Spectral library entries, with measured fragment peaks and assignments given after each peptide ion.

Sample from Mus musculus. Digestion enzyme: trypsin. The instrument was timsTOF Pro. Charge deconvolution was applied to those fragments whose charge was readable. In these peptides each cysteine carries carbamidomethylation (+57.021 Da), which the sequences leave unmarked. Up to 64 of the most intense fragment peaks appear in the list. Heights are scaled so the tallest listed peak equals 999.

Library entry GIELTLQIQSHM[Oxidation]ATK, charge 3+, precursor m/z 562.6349
260.124 78
300.159 126 b3
303.164 83
311.191 102
343.194 96
344.201 125
377.230 112
400.690 190 y7-H2O++
401.178 88 y7-NH3++
428.616 93
456.278 139 int LTLQ
457.191 90
495.265 124
524.966 85
542.656 84
543.266 165
551.738 85
555.309 113
560.720 105
570.289 125
586.812 449 y10++
620.761 85
621.319 131
626.323 348 y6-CH4SO
630.175 179
630.389 113
630.975 142
637.284 97
652.787 178
681.370 82
687.392 111
690.320 232 y6
699.323 130
706.288 137
719.426 111
737.182 105
754.381 149 y7-CH4SO
762.370 97
795.288 91
795.869 86
811.442 86
818.387 589 y7
931.464 811 y8
977.500 237
990.466 189
1041.517 328 y9-H2O
1042.493 103 y9-NH3
1060.523 205
1174.629 180
1209.656 282 y11-CH4SO
1212.591 163
1273.656 991 y11
1322.741 278 y12-CH4SO
1385.663 101
1387.739 508
1433.787 100
1435.835 84
1452.780 428
1461.770 87
1497.770 337 y13-H2O
1502.820 357
1515.780 999 y13
1687.915 212
1690.843 153
P(correct): 99%

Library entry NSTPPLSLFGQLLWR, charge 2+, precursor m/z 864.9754
267.108 16
303.129 13 b3
361.194 14 y2
385.212 16
429.236 11
507.253 10
551.302 13 y9-H2O++
573.358 11
575.338 15
587.365 19 y4
589.352 14
607.359 13
647.324 10
649.379 11
655.379 11 int PPLSLF
669.357 13
689.363 11
735.374 13
739.320 13
755.429 26 y6-NH3
756.433 27
765.451 21
772.440 44 y6
789.404 10
792.376 15
798.411 12
810.431 22 b8
838.504 14
843.432 16
849.445 11
856.756 11
858.552 16
866.971 24
882.439 17
919.514 44 y7
945.859 11
964.481 11
970.264 12
1028.891 10
1032.598 15 y8
1119.623 13 y9
1147.562 12
1148.578 13
1248.670 13
1329.759 50 y11
1426.807 16
1426.817 999 y12
1460.760 19
1527.853 43 y13
1581.868 12
1584.833 10
1710.935 20
1712.863 22
1727.922 64
1729.035 120
1732.373 14
1813.982 11
1877.959 10
2003.094 10
2050.007 13
P(correct): 99%